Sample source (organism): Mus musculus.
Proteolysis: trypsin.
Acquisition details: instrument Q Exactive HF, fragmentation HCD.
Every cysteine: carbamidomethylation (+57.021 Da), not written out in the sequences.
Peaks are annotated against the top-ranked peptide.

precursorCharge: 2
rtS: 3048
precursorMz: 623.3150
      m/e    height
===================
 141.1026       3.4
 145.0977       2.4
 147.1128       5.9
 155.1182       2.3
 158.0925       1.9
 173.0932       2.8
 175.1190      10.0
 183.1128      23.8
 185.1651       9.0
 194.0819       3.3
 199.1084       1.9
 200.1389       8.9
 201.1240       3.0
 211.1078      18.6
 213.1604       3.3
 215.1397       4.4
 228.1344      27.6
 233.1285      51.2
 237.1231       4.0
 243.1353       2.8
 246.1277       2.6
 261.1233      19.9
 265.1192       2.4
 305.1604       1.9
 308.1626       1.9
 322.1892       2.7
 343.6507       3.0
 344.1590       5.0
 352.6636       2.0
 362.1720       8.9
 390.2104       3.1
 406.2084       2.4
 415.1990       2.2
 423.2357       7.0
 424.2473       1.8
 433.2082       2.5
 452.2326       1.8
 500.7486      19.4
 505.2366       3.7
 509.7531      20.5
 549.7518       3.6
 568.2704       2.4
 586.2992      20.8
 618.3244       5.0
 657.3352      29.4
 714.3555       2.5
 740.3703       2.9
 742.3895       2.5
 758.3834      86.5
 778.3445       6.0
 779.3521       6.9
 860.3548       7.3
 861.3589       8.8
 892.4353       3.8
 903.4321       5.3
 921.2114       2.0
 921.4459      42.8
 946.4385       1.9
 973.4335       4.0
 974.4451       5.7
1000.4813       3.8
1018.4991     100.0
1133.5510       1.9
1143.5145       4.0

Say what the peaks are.
int. TA-CO	145.0977
y1-NH3	158.0925
int. TA	173.0932
y1	175.1190
a2	200.1389
b2-NH3	211.1078
b2	228.1344
int. PY-CO	233.1285
int. YT-CO	237.1231
int. PY	261.1233
int. YT	265.1192
y2-NH3	305.1604
b3-NH3	308.1626
y2	322.1892
int. PYT-H2O	344.1590
int. PYT	362.1720
y3-NH3	406.2084
y3	423.2357
int. PYTA	433.2082
y8-H2O^2	500.7486
y8^2	509.7531
y4	586.2992
y5	657.3352
y6-H2O	740.3703
y6	758.3834
y7-H2O	903.4321
y7	921.4459
y8-H2O	1000.4813
y8	1018.4991

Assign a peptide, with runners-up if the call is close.
- LNPYTAYTFR, 0.99

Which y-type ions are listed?
y1, y2, y3, y4, y5, y6, y7 and y8.

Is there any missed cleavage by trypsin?
No site was missed.